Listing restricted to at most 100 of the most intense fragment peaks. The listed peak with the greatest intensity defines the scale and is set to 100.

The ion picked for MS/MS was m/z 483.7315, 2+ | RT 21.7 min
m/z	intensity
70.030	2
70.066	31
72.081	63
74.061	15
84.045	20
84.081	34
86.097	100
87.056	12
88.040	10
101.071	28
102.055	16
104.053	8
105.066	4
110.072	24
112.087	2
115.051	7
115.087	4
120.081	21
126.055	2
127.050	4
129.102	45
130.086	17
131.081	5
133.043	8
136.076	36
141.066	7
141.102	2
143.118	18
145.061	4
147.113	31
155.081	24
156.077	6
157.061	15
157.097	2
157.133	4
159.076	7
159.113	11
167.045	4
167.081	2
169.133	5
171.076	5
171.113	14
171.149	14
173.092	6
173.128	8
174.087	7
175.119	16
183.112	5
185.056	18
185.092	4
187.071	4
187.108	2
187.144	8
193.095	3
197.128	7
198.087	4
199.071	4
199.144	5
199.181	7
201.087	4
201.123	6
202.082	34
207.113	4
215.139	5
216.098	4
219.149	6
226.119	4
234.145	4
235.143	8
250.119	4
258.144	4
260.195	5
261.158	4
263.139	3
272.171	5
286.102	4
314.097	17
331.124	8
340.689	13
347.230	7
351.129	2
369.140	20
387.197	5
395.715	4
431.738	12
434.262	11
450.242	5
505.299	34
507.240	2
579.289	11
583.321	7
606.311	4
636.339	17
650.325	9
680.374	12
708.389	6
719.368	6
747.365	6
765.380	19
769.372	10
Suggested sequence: SNEMASSLK (almost certain, 99%)
PTMs: none
Formula: C38H67N11O16S
Calculated monoisotopic mass: 965.4488 Da
Precursor neutral mass: 965.448 Da
Marked peaks:
mz,ion
84.045,imm. E-18
84.081,imm. K-17
86.097,imm. L/I
87.056,imm. N
102.055,imm. E
104.053,imm. M
129.102,y1-18
130.086,y1-17
147.113,y1
174.087,a2
185.056,b2-17
202.082,b2
260.195,y2
314.097,b3-17
331.124,b3
347.230,y3
434.262,y4
505.299,y5
636.339,y6
747.365,y7-18
765.380,y7

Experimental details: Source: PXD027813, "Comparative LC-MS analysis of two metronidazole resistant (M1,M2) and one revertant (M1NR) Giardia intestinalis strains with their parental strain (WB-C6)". The sample material stems from Giardia lamblia ATCC 50803. Experimental condition: material: trophozoite cells; medium: TYI-S-33; strain: WB-C6; genotype: parental, metronidazole sensitive. Protein cleavage by trypsin. Instrument used: Q Exactive Plus. Fragmentation used: HCD.